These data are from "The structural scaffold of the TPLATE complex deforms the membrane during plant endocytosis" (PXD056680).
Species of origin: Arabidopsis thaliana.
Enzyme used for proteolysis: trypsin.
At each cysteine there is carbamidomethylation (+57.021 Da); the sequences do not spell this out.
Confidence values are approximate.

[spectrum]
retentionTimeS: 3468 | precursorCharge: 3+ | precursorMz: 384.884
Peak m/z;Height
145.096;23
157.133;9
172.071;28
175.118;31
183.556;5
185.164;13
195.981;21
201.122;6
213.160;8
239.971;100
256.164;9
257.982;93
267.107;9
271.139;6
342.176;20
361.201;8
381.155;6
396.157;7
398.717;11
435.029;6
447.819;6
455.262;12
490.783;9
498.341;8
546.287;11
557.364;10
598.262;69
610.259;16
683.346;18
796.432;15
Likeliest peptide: TAAIIHELER (99%)
Molecular formula: C50H85N15O16; Share of listed intensity explained: 27%; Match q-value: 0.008; Measured neutral mass: 1151.630 Da; Order taken from the database: T1-A2, E7-E9
What each peak is:
175.118 → y(1)
546.287 → y(4)
683.346 → y(5)
342.176 → y(5)++
796.432 → y(6)
398.717 → y(6)++
455.262 → y(7)++
490.783 → y(8)++
145.096 → a(2)
256.164 → int AAI